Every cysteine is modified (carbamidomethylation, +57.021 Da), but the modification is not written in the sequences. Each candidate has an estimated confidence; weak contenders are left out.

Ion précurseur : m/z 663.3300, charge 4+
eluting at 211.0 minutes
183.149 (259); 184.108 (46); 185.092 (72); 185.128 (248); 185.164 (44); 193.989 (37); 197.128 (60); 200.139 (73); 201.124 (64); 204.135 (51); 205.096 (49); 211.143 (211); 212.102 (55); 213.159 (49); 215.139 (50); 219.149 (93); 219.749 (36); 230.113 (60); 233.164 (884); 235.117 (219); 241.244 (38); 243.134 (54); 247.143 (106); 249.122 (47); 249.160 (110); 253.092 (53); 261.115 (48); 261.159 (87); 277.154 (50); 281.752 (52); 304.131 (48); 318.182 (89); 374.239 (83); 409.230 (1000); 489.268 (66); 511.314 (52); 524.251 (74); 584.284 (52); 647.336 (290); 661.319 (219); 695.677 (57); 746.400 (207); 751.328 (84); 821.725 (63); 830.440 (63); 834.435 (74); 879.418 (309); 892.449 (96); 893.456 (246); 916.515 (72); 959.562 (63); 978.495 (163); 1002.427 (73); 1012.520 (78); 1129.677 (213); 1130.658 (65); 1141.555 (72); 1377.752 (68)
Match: FLQTQDDRPFFLYVAFHDPHR with an M+1 precursor
Estimated probability: 85%
Competing matches: none found
Modifications: none | Formula: C125H173N33O32 | Explained intensity: 41% | Bond coverage: 7 of 20 | Protein: N-sulphoglucosamine sulphohydrolase (SGSH, P51688) | Organism: Homo sapiens | Measured neutral mass: 2649.291 Da (M+1 peak)
Fragment annotation: 233.164 = a2, 261.159 = b2, 318.182 = int. VAF, 409.230 = y3, 524.251 = y4, 661.319 = y5, 879.418 = y7, 892.449 = y14-H2O^2, 978.495 = y8, 1141.555 = y9

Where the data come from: Source organism: Homo sapiens. The digestion used trypsin. Ions fragmented via HCD.